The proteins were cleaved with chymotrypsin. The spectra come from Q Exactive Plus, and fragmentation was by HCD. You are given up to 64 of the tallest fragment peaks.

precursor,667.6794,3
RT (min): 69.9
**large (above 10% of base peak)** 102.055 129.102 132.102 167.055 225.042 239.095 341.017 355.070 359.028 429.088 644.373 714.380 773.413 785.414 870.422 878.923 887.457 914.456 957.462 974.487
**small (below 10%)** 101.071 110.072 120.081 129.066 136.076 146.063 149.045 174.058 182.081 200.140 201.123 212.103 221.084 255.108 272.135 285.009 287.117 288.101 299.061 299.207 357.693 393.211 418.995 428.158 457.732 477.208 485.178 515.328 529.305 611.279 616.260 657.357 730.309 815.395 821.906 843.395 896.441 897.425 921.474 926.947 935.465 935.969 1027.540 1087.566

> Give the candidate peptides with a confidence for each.
KAVTEQGAELSNEERNLL
ID confidence: 99%

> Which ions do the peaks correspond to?
914.456 -> b9; 878.923 -> b16++; 974.487 -> y8; 887.457 -> y7; 785.414 -> b8; 644.373 -> y5; 132.102 -> y1; 714.380 -> b7; 773.413 -> y6; 102.055 -> imm(E); 870.422 -> y7-NH3; 957.462 -> y8-NH3; 935.969 -> b17++ isotope; 299.207 -> b3; 1027.540 -> b10; 821.906 -> b15++; 935.465 -> b17++; 357.693 -> b7++; 657.357 -> b6; 515.328 -> y4; 1087.566 -> y9; 843.395 -> y15-NH3++; 200.140 -> b2; 393.211 -> b8++; 457.732 -> b9++; 129.066 -> int(GA); 201.123 -> int(VT); 926.947 -> b17-NH3++; 896.441 -> b9-H2O; 897.425 -> b9-NH3; 101.071 -> imm(Q)

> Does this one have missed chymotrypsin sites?
Yes; the enzyme missed 2, after L10 and L17.

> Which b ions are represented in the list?
b2, b3, b6, b7, b8, b9, b10, b15, b16 and b17.

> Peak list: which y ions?
y1, y4, y5, y6, y7, y8 and y9.